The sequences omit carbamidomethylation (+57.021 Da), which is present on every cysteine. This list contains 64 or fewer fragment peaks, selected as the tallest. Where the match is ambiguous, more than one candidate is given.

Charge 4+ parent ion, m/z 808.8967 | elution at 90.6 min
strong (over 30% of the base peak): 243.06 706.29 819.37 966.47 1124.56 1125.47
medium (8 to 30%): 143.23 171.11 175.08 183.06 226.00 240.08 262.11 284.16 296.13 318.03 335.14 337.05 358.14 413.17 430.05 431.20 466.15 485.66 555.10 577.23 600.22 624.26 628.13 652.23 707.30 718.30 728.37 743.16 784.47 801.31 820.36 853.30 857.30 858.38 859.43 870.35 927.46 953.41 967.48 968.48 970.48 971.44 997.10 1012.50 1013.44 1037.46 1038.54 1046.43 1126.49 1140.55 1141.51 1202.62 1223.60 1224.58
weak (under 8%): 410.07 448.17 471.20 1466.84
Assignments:
175.08  y1 +R
335.14  y2 +C
448.17  y3 +I
577.23  y4 +E
706.29  y5 +E
819.37  y6 +L
410.07  y6++
966.47  y7 +F
1037.46  y8 +A
1124.56  y9 +S
1223.60  y10 +V
171.11  b2 +AV
284.16  b3 +I
413.17  b4 +E
1012.50  b10
1140.55  b11 +Q
707.30  y5 iso1
820.36  y6 iso1
967.48  y7 iso1
1013.44  b10 iso1
1125.47  y9 iso1
1141.51  b11 iso1
1224.58  y10 iso1
Leading candidate: AVIEKPTGSEQPAGCLENQVSAFLEEICR
Reliability: 99%
Mods: only the fixed ones
Calculated mass: 3231.5540 Da
Cleavages seen: 15 of 28
Observed mass: 3231.558 Da
Cleavage: one end was not made by the enzyme
Residues whose order the peaks leave open: A1-V2, K5-E10, P12-Q19

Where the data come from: Protein cleavage by trypsin. The method of fragmentation was HCD. MS2 resolution: low (0.5 m/z tolerance).